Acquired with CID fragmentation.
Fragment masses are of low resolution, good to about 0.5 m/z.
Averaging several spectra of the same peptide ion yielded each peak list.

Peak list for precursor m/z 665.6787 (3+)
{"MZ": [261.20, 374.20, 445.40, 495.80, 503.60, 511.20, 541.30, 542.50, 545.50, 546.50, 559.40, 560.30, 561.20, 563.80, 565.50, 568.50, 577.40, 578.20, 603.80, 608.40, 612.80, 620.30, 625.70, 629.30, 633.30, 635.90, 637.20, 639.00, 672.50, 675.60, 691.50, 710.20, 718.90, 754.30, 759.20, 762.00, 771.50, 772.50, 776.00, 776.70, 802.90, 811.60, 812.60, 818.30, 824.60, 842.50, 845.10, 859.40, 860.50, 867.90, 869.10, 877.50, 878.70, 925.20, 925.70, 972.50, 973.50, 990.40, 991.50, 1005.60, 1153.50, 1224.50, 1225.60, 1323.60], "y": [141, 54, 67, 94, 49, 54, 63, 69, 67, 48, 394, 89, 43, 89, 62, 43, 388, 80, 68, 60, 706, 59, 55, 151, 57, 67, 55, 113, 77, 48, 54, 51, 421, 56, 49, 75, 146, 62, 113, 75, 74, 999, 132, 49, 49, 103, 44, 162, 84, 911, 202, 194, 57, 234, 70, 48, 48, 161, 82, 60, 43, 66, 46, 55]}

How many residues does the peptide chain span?
18 residues.

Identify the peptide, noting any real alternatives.
TAEM[Oxidation]NQSVIYAVLNALNK (prob. 0.99)

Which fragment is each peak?
261.20 y(2), 374.20 y(3), 445.40 y(4), 559.40 y(5), 672.50 y(6), 771.50 y(7), 842.50 y(8), 1005.60 y(9), 877.50 b(8), 990.40 b(9), 495.80 b(9)^2+, 1153.50 b(10), 577.40 b(10)^2+, 1224.50 b(11), 612.80 b(11)^2+, 1323.60 b(12), 718.90 b(13)^2+, 776.00 b(14)^2+, 811.60 b(15)^2+, 867.90 b(16)^2+, 925.20 b(17)^2+, 541.30 y(5)-H2O, 824.60 y(8)-H2O, 859.40 b(8)-H2O, 972.50 b(9)-H2O, 603.80 b(11)-H2O^2+, 560.30 y(5) isotope, 772.50 y(7) isotope, 860.50 b(8)-H2O isotope, 991.50 b(9) isotope, 1225.60 b(11) isotope

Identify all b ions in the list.
b8, b9, b10, b11, b12, b13, b14, b15, b16 and b17.

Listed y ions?
y2, y3, y4, y5, y6, y7, y8 and y9.

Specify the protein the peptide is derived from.
Dynein light chain Tctex-type (dlc1, Q9UTS6), residues 32 to 49.

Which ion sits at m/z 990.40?
m/z 990.40 represents b(9), namely the first 9 residues (TAEMNQSVI), charge 1+.